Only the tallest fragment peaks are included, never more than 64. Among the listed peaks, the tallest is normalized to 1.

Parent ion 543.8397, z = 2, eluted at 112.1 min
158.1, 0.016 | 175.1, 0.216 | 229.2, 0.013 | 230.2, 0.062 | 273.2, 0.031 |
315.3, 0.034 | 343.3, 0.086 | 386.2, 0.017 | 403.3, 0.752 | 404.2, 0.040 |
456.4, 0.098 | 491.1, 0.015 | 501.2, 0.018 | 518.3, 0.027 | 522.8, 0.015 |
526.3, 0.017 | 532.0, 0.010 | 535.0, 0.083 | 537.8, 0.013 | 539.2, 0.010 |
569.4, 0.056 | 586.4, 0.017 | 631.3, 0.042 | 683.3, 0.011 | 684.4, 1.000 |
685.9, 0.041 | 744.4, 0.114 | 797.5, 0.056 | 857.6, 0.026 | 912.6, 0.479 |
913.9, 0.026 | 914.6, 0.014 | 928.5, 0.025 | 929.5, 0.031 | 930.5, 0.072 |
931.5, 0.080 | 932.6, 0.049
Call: (tmt)-LLLDIDR
Confidence: fairly high, 90%
Other possibilities: (tmt)-ILLDLDR [very low, 5%]
Theoretical neutral mass: 1085.6647 Da; Matched intensity: 84%; Cleavages seen: 6 of 6; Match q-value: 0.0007; Neutral mass: 1085.665 Da
Peak annotations for the first candidate: 684.4 (b4); 403.3 (y3); 912.6 (b6); 175.1 (y1); 744.4 (y6); 456.4 (b2); 343.3 (b1); 535.0 (precursor-18^2+); 797.5 (b5); 569.4 (b3); 631.3 (y5); 404.2 (y3 isotope); 315.3 (a1); 273.2 (y2-17); 518.3 (y4)

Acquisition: Taxon: Paratrimastix pyriformis. Sample details: material: cells; tmt channels: differential centrifugation subcellular fractions (LOPIT). Protein digestion was performed with trypsin. Instrument: Orbitrap Fusion, CID. Fragment masses are of low resolution, good to about 0.5 m/z.